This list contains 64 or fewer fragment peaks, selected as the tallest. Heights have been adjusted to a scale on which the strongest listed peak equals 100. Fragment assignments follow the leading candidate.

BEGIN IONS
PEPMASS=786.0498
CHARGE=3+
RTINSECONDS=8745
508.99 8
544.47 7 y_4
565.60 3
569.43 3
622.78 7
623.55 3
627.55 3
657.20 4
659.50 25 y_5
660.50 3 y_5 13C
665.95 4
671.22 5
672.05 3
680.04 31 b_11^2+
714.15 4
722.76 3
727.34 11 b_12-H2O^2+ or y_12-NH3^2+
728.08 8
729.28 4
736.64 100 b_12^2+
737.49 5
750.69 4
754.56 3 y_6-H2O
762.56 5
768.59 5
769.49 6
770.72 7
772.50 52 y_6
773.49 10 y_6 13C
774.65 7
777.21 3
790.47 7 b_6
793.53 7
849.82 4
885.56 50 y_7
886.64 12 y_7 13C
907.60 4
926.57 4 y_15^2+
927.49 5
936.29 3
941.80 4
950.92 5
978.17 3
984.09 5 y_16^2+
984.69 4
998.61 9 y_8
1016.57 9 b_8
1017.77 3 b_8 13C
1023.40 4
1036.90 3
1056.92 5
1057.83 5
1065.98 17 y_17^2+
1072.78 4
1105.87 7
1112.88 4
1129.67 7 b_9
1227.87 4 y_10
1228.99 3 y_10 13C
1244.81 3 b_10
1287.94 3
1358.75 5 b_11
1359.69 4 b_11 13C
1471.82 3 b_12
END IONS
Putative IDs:
#1 [+26.0157]-EAYDREPELDNLLLDSYFK: 75%
#2 another sequence or form: 25%
Observed mass: 2355.128 Da

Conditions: Sampled organism(s): Bacillus subtilis subsp. subtilis str. 168. Cells sonicated; optional small-protein enrichment on 8.5 nm pore styrene-divinylbenzene resin; TCEP/iodoacetamide; digestion with trypsin, Lys-C or Arg-C (RapiGest in main experiment); C18 tips; nanoLC C18 20 cm; top20 CID on Orbitrap Elite or top10 HCD on Q Exactive. Sample conditions: strain: 168 trp+; material: cells; extract: trypsin digest; method: LTQ Orbitrap Elite, CID. The peptides result from digestion with trypsin. Fragmentation | CID. The fragment scans are low resolution (about ±0.5 m/z).